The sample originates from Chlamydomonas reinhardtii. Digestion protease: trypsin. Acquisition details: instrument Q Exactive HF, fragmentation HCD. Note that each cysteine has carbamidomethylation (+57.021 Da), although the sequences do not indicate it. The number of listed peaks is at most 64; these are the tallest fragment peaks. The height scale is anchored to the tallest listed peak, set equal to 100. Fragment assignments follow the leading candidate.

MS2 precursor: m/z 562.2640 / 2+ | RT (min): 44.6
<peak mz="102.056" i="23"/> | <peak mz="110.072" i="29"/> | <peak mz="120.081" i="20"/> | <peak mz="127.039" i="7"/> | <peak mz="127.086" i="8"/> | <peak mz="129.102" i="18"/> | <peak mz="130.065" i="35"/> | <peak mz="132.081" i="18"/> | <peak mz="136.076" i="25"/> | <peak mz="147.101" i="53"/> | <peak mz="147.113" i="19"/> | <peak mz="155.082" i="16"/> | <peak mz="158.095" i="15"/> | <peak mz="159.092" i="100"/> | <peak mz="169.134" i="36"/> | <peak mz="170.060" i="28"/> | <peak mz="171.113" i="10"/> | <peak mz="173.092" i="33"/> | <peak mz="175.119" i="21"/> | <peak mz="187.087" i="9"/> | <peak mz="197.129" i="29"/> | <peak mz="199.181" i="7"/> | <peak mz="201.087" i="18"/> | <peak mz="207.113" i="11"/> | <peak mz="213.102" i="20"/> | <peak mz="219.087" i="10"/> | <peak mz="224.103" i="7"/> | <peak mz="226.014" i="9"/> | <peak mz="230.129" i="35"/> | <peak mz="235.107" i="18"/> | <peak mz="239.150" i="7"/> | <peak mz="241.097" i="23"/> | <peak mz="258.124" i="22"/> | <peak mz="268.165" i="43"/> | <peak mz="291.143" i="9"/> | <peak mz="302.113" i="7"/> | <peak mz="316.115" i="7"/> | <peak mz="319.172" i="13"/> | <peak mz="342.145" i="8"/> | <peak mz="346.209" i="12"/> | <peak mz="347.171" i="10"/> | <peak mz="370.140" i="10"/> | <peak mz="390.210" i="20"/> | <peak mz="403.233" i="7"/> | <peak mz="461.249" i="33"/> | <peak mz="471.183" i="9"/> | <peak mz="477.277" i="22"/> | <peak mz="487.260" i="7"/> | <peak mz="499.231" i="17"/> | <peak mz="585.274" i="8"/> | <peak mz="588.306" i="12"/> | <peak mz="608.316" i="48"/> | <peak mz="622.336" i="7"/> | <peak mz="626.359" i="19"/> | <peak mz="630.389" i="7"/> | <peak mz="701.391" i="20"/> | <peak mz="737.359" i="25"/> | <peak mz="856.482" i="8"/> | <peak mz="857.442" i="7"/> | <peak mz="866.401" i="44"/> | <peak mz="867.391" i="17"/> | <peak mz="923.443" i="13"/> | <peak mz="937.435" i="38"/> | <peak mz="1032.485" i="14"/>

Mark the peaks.
| m/z | ion |
|---|---|
| 102.06 | E immonium |
| 120.08 | F immonium |
| 159.09 | W immonium |
| 175.12 | y1 |
| 230.13 | a2 |
| 258.12 | b2 |
| 319.17 | y3 |
| 390.21 | y4 |
| 461.25 | y5 |
| 608.32 | y6 |
| 737.36 | y7 |
| 866.40 | y8 |
| 937.44 | y9 |

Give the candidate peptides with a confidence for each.
WAEEFAASGR, probability 0.99